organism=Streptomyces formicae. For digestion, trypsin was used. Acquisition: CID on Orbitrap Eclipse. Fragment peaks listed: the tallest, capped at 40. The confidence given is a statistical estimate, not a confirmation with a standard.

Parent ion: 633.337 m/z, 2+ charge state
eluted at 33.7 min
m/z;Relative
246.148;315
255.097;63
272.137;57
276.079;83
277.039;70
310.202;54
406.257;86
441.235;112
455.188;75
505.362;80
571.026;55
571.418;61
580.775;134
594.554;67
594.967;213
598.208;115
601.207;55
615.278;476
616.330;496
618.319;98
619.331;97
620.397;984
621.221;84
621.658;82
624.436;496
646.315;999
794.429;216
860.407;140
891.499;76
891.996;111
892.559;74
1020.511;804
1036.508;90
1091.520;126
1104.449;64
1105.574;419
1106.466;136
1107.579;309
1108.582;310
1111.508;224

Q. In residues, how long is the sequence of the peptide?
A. Peptide length = 9 residues.

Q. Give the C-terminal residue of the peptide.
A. It is arginine (R).

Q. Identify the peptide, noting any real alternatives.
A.
#1 [+304.2071]-TVDSSPEAR | high

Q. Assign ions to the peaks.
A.
ion	m/z
y_2 +AR	246.148
y_6	646.315
y_8 +VD	860.407
b_1 +[+304.2071]-T	406.257
b_5	794.429
b_6 +P	891.499
b_7 +E	1020.511
b_8 +A	1091.520

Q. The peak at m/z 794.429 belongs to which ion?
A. Identity of m/z 794.429: b_5 - the first 5 residues (TVDSS), charge 1+.

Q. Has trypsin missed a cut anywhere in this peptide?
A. No missed sites.

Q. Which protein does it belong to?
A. cAMP-binding proteins-catabolite gene activator and regulatory subunit of cAMP-dependent protein kinase (KY5_0683, A0A291Q1T7), residues 2 to 10.

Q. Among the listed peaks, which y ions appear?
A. y2, y6 and y8.